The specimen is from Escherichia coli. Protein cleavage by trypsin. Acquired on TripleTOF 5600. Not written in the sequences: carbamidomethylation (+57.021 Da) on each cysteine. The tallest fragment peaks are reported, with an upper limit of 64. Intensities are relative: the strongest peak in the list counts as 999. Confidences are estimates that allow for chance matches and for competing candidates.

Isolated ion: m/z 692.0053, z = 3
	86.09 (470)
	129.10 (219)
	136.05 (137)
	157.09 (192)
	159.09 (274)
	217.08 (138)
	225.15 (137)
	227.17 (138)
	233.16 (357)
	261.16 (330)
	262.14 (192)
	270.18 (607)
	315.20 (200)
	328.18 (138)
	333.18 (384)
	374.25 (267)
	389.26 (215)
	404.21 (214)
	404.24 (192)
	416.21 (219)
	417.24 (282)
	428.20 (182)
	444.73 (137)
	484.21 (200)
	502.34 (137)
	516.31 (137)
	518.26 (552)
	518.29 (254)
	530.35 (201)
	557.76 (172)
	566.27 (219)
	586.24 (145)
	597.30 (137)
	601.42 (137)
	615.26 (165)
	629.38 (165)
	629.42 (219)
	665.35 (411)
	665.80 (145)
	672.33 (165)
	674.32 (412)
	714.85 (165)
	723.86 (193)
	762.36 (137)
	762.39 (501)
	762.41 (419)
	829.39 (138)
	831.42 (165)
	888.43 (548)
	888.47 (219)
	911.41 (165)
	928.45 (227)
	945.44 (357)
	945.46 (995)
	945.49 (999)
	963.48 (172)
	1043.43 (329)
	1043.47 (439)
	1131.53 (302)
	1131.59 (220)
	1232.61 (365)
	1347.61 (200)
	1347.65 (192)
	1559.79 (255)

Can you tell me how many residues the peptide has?
19 residues.

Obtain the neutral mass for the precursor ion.
2072.994 Da, where the mass equals 3 times (m/z − 1.00728).

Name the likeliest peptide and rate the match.
GVLFLVDTWGGS[Phospho]PFNAASR
Reliability: 0.99
Other candidates: none

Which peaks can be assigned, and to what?
333.18  y3 +ASR
518.26  y5 +NA
665.35  y6 +F
762.39  y7 +P
1043.43  y10 +GGS[Phospho]
615.26  y11 2+ +W
665.80  y12 2+ +T
270.18  b3 +GVL
831.42  y8-H3PO4
416.21  y8-H3PO4 2+
888.43  y9-H3PO4
444.73  y9-H3PO4 2+
945.46  y10-H3PO4
1131.53  y11-H3PO4
566.27  y11-H3PO4 2+
1347.61  y13-H3PO4
723.86  y14-H3PO4 2+
1559.79  y15-H3PO4

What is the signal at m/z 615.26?
m/z 615.26 is identified as y11 2+, representing the last 11 residues (WGGSPFNAASR), charge 2+.

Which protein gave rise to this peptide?
PTS system mannose-specific EIIAB component (manX, P69799), residues 61 to 79.